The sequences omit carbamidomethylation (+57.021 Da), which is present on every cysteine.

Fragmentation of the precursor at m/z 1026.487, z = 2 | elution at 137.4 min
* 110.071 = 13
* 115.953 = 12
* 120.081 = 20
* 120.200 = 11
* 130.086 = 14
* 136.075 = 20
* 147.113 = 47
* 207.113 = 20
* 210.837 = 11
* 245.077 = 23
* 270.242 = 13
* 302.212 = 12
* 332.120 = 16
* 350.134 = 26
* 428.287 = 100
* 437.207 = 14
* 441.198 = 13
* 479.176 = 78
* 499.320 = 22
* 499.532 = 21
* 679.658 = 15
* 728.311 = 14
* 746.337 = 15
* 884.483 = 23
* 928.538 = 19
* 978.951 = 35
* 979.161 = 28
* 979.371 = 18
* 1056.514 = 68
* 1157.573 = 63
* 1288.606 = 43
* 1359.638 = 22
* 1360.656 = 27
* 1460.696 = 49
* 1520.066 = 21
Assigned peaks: 147.113 y1, 428.287 y4, 499.320 y5, 884.483 y9, 1056.514 y11, 1157.573 y12, 1288.606 y13, 1359.638 y14, 1460.696 y15, 350.134 b3, 479.176 b4, 130.086 y1-NH3, 332.120 b3-H2O, 746.337 b7-H2O, 207.113 a2, 245.077 int(DE), 120.081 immonium F
Best match: SFDEITAMTGDGVNDAPALK
How sure: very strong, 99%
Could also be: none
Modified residues: none; Elemental formula: C87H138N22O33S; Theoretical neutral mass: 2050.9517 Da; Matched intensity: 67%; From protein: Sarcoplasmic/endoplasmic reticulum calcium ATPase 2 (ATP2A2, P16615); Taxon: Homo sapiens; Residues the ladder does not order: S1-D3, G10-D11, G12-D15, P17-L19

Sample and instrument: Sample: Homo sapiens. Sample details: method: Q Exactive, LC-MS/MS. Tandem mass spectra were obtained by HCD.